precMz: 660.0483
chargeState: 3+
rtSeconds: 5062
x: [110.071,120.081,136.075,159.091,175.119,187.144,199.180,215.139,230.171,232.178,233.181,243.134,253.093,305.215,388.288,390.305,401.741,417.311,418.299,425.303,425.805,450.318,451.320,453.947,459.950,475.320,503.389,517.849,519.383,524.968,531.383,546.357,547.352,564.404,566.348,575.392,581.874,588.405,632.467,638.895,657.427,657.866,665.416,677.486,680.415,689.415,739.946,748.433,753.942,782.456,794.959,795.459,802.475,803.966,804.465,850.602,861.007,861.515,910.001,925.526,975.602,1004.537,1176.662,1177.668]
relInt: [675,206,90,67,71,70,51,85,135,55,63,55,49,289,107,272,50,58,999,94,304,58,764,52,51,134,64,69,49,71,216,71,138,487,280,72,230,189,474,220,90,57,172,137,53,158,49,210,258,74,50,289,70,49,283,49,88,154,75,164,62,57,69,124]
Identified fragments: 451.320 y1+ +K[+304.2071], 566.348 y2+ +D, 665.416 y3+ +V, 802.475 y4+ +H, 401.741 y4++, 1004.537 y6+ +SD, 475.320 b2+ +[+304.2071]-GL, 588.405 b3+ +L, 748.433 b4+ +C[+57.0215], 861.515 b5+ +L, 1176.662 b8+ +LSD, 110.071 Imm-H, 305.215 cleaved tag
Proposed sequence: [+304.2071]-GLLC[+57.0215]LLSDHVDK[+304.2071] (98%)
Modifications: a TMTpro tag on the N-terminus, carbamidomethylation on C4 and a TMTpro tag on K12
Molecular formula: C75[13C]14H150N18[15N]4O25S
Calculated monoisotopic mass: 1977.1214 Da
Precursor mass error: +0.8 ppm
Cleavage: one end was not made by the enzyme

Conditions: The sample analysed here came from Homo sapiens. Experimental condition: material: cells. Digestion: trypsin. Fragmentation was done with HCD.